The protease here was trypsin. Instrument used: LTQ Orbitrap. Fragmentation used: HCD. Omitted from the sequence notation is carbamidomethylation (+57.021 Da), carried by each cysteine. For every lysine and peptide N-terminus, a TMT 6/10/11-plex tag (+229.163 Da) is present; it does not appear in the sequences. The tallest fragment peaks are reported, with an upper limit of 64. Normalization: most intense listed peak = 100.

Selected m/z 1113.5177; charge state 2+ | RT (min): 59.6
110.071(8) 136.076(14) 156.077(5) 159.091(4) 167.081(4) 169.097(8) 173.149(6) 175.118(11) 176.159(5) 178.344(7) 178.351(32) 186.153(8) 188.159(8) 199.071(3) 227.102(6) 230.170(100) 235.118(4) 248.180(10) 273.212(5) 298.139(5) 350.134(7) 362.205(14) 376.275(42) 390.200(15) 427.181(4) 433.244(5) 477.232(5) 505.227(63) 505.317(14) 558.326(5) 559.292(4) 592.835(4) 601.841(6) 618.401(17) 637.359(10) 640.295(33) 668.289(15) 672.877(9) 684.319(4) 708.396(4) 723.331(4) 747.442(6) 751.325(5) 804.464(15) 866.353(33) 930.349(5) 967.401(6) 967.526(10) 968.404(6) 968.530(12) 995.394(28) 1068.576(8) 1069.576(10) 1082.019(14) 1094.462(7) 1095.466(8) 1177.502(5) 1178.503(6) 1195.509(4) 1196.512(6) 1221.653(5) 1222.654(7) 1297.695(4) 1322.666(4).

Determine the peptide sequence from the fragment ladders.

Taking the precursor at m/z 1113.5177 with its charge of 2+, we get a neutral mass of 2225.021 Da.

y fragments, read from the C-terminus, starting with one water and one proton (19.018):
y1 376.275: +357.257 = K(+229.16)
y2 505.317: +129.042 = E
y3 618.401: +113.084 = L/I
y4 747.442: +129.041 = E
y5 804.464: +57.022 = G
y6 967.526: +163.062 = Y
y7 1068.576: +101.050 = T
Last y ion to whole peptide (MH+): 1157.45 = an unassigned stretch

b series | from N-terminus | start H+ (1.007):
b1 390.200: +389.193 = C(+57.02) with the terminal +229.16
b2 505.227: +115.027 = D
b3 668.289: +163.062 = Y
b5 930.349: +262.060 = a gap, perhaps D + M(+15.99)

The complement of y 1068.576 lies 228.11 from b 930.349: a gap, perhaps D + L/I, or E + V, or M + P

From these steps alone: CDY[262.060][228.11]TYGELEK. Any L could be I.

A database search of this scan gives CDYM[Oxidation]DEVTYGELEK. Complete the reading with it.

262.060: M[Oxidation]D, 262.062 by calculation
228.11: EV, 228.111 by calculation
Calculated mass 2225.027 Da; observed 2225.021 Da.

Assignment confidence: 99%
Annotation: 136.076 immonium Y | 230.170 tag ion | 350.134 internal YGE | 362.205 a1 | 376.275 y1 | 390.200 b1 | 477.232 a2 | 505.227 b2 | 505.317 y2 | 618.401 y3 | 640.295 a3 | 668.289 b3 | 747.442 y4 | 751.325 b4-CH4SO | 804.464 y5 | 866.353 b5-CH4SO | 930.349 b5 | 967.526 y6 | 968.530 y6 13C | 995.394 b6-CH4SO | 1068.576 y7 | 1069.576 y7 13C | 1094.462 b7-CH4SO | 1095.466 b7-CH4SO 13C | 1195.509 b8-CH4SO | 1196.512 b8-CH4SO 13C